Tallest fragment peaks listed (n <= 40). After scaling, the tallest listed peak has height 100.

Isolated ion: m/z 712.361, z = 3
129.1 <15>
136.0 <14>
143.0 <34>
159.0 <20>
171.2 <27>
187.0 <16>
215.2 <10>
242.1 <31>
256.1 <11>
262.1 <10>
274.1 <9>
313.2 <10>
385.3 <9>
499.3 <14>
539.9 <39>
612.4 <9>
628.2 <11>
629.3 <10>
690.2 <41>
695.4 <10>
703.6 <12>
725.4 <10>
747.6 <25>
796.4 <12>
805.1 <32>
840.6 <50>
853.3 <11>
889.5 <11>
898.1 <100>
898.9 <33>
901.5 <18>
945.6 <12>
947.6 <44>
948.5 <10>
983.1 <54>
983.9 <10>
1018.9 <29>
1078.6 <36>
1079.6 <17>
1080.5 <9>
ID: VAAVDADDGENARLTYSIVR
Confidence: confident, 99%
Explained intensity: 69%; Bonds covered: 10 of 19; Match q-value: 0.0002; Source protein: MKIAA1400 protein (Pcdh10, Q80TE2); Residues: 661-680; Taxon: Mus musculus
Fragment ions:
  136.0 Imm-Y
  143.0 a2
  171.2 b2
  242.1 b3
  256.1 y2-H2O
  274.1 y2
  499.3 a6
  539.9 y9(2+)
  690.2 y12(2+)
  747.6 y13(2+)
  805.1 y14(2+)
  840.6 y15(2+)
  898.1 y16(2+)
  947.6 y17(2+)
  983.1 y18(2+)
  1018.9 y19(2+)
  1078.6 y9
  1079.6 y9 isotope

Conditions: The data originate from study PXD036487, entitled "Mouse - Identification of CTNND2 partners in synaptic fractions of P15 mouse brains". The analysed material came from Mus musculus. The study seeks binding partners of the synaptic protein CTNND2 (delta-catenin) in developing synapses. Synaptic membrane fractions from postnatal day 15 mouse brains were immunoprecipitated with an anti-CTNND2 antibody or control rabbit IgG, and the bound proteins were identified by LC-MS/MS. The sample: strain: Swiss; material: brain synaptic membrane fraction; time: postnatal day 15. The protease here was trypsin. Mass spectrometer: Orbitrap Fusion. Fragmentation method: HCD. Fragments were measured at unit resolution, so match them within 0.5 m/z.